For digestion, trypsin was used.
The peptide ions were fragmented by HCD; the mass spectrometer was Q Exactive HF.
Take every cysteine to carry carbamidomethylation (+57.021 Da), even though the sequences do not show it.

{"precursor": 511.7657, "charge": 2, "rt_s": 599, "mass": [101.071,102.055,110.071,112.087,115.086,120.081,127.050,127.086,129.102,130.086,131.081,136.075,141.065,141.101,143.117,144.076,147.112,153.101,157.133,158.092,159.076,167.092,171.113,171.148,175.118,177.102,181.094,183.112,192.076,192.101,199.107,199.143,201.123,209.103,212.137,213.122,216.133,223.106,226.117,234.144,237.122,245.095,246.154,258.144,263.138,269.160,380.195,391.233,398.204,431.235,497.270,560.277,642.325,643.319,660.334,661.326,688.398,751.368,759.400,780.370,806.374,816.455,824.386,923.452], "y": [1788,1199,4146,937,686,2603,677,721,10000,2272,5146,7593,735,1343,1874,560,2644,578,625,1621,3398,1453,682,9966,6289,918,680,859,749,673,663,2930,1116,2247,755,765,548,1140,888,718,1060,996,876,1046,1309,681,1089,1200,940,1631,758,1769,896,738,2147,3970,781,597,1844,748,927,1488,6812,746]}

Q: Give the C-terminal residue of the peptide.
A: Arginine, symbol R.

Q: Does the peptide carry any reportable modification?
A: No, nothing to report.

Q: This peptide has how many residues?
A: Length: 9 residues.

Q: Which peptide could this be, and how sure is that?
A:
* VVYTENAAR	0.99

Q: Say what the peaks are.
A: 102.06: imm(E), 112.09: imm(R-NH3), 136.08: imm(Y), 158.09: y1-NH3, 171.15: a2, 175.12: y1, 199.14: b2, 246.15: y2, 431.24: y4, 560.28: y5, 643.32: y6-H2O, 661.33: y6, 806.37: y7-H2O, 824.39: y7, 923.45: y8

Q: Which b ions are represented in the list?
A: b2.

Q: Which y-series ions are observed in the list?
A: y1, y2, y4, y5, y6, y7 and y8.

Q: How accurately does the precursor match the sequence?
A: -2.4 ppm, based on a calculated m/z of 511.7669.

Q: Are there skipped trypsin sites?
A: Missed cleavages: none.